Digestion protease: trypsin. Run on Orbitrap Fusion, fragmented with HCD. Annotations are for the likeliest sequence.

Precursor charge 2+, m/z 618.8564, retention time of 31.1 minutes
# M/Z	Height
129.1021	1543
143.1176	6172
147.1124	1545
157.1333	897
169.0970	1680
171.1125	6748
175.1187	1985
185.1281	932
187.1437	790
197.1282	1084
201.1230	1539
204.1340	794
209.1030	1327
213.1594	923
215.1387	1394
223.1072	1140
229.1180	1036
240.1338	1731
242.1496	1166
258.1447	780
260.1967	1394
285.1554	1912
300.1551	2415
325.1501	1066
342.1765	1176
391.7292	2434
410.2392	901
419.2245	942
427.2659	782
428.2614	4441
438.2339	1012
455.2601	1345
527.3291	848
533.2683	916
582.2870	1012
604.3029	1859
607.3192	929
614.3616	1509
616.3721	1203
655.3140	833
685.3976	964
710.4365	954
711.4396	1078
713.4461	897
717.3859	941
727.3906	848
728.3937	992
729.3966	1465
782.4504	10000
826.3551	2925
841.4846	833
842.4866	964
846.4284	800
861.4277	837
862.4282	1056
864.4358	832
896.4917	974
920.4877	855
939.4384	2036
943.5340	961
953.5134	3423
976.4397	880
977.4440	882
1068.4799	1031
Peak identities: 175.1187 [y1], 428.2614 [y4], 527.3291 [y5], 614.3616 [y6], 685.3976 [y7], 782.4504 [y8], 391.7292 [y8++], 896.4917 [y9], 953.5134 [y10], 171.1125 [b2], 455.2601 [b5], 438.2339 [b5-NH3], 143.1176 [a2], 427.2659 [a5], 157.1333 [AI-CO internal], 169.0970 [PA internal], 185.1281 [AI internal], 197.1282 [VP internal], 240.1338 [ASV-H2O internal], 242.1496 [AIG internal], 258.1447 [ASV internal], 285.1554 [IGN internal]
Ranked matches:
* VAIGNPASVPVGR	very high
Modified residues: none | Calculated monoisotopic mass: 1235.6986 Da | Explained intensity: 52% | Bond coverage: 9 of 12 | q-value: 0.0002 | Neutral mass: 1235.698 Da